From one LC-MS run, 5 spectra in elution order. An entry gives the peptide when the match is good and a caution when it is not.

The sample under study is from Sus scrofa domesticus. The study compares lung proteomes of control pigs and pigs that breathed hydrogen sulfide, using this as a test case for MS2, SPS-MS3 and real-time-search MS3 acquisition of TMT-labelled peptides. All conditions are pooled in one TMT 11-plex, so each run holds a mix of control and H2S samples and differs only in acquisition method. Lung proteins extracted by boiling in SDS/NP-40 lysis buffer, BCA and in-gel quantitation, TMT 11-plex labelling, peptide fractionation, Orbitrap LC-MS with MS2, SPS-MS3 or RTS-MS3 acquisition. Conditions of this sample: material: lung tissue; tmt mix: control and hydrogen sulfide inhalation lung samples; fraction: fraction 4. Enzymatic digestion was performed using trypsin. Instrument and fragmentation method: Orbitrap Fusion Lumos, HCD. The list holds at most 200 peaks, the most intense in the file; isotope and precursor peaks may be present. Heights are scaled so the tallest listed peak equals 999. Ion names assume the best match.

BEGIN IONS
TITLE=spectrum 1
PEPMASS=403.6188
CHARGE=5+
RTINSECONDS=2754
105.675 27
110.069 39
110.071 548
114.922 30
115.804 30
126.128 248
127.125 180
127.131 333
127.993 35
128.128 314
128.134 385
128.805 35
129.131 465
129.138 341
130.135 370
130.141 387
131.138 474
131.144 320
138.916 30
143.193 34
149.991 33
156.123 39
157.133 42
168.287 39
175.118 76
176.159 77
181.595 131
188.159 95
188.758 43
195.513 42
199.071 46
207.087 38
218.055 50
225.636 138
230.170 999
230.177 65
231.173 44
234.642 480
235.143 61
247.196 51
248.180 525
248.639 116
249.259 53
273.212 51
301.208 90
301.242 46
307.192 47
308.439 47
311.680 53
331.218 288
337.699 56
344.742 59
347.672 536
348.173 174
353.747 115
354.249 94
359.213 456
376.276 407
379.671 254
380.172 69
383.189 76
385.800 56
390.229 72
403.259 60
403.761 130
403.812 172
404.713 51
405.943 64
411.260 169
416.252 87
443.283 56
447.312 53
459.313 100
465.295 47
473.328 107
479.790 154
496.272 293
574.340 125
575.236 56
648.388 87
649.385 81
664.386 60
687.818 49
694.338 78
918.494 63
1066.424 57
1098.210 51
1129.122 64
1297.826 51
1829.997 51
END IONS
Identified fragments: nothing assigned
Ranking: not identified

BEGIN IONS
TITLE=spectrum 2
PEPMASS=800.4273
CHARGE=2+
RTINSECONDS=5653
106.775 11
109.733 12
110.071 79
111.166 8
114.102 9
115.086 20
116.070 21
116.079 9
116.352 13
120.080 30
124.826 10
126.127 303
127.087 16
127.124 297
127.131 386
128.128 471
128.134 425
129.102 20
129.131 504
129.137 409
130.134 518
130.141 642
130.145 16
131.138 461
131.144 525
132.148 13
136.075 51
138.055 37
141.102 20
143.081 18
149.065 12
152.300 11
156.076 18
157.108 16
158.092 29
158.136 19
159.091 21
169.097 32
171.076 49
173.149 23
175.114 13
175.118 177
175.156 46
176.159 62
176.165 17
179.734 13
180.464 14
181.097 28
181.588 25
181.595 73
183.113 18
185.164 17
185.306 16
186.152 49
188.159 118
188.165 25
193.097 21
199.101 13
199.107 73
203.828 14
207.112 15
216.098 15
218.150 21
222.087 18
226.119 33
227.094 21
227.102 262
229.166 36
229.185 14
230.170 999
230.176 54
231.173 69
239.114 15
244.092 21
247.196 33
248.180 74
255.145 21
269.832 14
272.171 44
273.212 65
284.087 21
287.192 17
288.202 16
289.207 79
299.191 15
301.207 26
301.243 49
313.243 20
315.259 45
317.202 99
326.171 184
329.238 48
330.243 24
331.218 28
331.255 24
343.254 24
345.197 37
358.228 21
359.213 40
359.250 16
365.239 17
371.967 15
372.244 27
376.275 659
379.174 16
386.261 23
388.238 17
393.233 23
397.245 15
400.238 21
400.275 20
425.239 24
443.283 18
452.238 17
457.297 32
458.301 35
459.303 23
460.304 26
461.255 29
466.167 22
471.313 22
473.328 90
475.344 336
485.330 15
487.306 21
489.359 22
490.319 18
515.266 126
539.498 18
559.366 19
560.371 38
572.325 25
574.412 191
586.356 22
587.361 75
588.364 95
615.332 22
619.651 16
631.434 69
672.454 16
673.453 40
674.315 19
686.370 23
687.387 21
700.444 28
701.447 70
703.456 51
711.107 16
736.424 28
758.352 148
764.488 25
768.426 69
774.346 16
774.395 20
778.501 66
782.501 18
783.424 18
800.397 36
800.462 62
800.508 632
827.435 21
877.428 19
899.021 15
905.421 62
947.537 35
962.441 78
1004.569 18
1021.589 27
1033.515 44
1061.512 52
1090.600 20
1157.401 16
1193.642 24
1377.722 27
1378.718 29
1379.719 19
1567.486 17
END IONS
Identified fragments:
376.275	y1 +K[TMT6plex]
475.344	y2 +V
574.412	y3 +V
631.434	y4 +G
778.501	y5 +F
1021.589	y7 +QD
317.202	b1 +[TMT6plex]-S
359.250	y1-NH3
1004.569	y7-NH3
400.238	b2-CH4SO
515.266	b3-CH4SO
758.352	b5-CH4SO
905.421	b6-CH4SO
962.441	b7-CH4SO
1061.512	b8-CH4SO
289.207	a1
768.426	precursor-CH4SO^2
120.080	imm F
230.170	cleaved tag
126.127	tag reporter
127.124	tag reporter
127.131	tag reporter
128.128	tag reporter
128.134	tag reporter
129.131	tag reporter
129.137	tag reporter
130.134	tag reporter
130.141	tag reporter
130.145	tag reporter
131.138	tag reporter
131.144	tag reporter
132.148	tag reporter M+1
231.173	cleaved tag M+1
Ranking:
#1 [TMT6plex]-SM[Oxidation]DQDFGVVK[TMT6plex], 0.85
Mass error: +1.3 ppm; Bond coverage: 7 of 9

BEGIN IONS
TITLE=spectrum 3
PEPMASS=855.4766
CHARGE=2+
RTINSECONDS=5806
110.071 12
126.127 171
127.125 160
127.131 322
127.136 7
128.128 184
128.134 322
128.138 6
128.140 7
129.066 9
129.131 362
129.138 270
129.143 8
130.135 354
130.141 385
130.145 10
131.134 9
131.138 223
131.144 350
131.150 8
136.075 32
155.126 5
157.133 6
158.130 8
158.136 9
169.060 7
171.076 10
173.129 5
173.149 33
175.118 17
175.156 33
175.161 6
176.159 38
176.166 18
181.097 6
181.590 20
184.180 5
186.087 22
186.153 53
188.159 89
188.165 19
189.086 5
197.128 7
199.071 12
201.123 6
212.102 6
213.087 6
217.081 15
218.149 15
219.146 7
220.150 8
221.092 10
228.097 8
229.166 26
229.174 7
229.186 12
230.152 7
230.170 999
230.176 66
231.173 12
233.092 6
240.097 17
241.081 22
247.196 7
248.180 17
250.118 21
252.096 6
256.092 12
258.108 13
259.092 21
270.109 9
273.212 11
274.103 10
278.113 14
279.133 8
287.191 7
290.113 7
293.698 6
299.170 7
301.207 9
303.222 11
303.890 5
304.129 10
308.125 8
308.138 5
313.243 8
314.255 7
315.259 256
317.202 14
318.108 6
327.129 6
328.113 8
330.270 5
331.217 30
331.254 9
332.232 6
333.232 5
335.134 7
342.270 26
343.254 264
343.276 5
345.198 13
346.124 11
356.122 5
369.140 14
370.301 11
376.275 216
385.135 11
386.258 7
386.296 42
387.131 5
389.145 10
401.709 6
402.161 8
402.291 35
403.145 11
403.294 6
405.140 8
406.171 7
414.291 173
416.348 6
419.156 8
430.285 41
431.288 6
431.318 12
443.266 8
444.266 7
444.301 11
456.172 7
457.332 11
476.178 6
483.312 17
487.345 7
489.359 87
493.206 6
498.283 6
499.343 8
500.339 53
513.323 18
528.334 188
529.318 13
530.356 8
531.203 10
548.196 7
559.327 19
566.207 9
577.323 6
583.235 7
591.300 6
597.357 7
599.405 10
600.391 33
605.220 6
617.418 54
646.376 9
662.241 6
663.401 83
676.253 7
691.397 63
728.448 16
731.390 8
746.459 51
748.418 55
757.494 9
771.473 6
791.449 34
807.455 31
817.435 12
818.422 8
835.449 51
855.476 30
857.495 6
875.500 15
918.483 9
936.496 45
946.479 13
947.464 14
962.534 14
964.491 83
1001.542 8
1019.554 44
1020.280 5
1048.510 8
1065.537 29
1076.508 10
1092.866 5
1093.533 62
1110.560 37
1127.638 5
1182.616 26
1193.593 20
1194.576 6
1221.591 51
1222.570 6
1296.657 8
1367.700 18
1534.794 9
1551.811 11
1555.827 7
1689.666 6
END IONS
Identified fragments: nothing assigned
Ranking: unassigned

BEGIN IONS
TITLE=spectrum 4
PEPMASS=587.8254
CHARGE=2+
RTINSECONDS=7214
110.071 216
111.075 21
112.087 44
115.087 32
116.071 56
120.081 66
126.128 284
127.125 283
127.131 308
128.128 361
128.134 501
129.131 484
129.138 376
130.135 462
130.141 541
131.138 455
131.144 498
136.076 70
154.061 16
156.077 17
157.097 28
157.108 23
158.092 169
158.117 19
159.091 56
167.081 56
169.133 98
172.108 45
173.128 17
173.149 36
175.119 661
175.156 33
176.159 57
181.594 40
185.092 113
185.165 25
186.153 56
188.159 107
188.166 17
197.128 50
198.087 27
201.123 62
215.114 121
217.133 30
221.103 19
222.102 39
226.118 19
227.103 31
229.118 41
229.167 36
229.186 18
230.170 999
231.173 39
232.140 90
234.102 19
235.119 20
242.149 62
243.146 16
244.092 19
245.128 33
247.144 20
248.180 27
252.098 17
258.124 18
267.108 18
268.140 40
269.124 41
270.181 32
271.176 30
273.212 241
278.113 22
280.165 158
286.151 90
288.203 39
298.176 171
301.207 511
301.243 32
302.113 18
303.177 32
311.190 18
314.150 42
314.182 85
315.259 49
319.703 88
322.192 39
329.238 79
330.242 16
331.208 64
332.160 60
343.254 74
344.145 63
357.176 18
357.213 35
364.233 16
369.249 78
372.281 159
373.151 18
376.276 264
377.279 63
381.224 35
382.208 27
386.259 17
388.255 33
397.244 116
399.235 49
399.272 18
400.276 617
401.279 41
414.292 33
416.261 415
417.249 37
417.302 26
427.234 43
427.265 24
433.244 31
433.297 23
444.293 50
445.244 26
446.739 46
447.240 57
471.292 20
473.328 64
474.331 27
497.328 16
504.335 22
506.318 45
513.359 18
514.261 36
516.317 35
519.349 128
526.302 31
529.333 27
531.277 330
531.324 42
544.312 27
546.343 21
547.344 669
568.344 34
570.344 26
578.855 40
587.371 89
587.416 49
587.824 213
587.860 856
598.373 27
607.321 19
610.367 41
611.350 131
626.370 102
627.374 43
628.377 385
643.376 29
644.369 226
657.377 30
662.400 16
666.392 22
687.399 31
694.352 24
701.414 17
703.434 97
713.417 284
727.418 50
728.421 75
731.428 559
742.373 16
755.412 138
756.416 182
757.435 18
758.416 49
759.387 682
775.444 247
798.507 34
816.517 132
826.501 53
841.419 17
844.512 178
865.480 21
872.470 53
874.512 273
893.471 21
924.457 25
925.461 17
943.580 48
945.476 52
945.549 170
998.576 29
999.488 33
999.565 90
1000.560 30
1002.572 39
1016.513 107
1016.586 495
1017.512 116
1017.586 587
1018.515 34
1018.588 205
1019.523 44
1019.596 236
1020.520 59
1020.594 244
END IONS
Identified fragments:
175.119	y1 +R
303.177	y2 +Q
416.261	y3 +L
531.277	b2 +[TMT6plex]-WD
759.387	b4 +LD
872.470	b5 +L
157.108	y1-H2O
158.092	y1-NH3
286.151	y2-NH3
399.235	y3-NH3
514.261	y4-NH3
742.373	y6-NH3
388.255	a1
587.824	precursor^2
112.087	imm R-NH3
159.091	imm W
230.170	cleaved tag
126.128	tag reporter
127.125	tag reporter
127.131	tag reporter
128.128	tag reporter
128.134	tag reporter
129.131	tag reporter
129.138	tag reporter
130.135	tag reporter
130.141	tag reporter
131.138	tag reporter
131.144	tag reporter
231.173	cleaved tag M+1
Ranking:
#1 [TMT6plex]-WDLDLQR, 0.75

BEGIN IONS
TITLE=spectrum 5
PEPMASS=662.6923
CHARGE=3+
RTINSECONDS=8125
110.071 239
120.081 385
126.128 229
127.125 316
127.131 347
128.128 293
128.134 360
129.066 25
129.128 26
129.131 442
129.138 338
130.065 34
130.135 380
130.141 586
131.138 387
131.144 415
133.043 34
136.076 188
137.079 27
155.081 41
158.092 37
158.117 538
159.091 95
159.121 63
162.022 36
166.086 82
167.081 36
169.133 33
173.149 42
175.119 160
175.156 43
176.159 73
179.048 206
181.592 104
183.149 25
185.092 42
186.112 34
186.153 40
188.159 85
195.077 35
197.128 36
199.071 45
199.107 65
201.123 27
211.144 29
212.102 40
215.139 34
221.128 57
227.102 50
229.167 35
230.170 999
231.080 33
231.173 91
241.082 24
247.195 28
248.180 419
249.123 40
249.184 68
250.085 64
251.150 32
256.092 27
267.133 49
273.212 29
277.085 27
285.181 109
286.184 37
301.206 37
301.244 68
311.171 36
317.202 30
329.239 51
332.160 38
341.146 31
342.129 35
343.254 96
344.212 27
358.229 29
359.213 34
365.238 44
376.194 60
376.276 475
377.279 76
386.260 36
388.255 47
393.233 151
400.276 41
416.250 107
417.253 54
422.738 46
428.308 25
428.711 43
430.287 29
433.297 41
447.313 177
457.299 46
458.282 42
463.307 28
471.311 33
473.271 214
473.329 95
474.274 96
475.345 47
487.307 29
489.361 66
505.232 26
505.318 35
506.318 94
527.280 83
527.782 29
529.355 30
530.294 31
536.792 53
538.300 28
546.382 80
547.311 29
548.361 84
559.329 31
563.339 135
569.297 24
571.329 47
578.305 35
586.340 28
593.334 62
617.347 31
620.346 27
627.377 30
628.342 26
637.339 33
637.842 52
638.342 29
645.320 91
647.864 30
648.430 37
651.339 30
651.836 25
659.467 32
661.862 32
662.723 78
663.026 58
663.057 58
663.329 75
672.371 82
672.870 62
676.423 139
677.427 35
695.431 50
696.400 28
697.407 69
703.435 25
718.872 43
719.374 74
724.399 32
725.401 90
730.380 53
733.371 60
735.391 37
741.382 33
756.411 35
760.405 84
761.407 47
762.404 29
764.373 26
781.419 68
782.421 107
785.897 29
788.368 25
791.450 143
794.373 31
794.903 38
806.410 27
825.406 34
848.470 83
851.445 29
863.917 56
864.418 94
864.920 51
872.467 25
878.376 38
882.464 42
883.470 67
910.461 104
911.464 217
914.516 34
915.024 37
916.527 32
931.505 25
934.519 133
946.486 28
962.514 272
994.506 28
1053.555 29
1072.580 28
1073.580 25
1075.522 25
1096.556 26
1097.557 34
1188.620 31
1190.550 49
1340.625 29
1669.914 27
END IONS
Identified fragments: nothing assigned
Ranking: unknown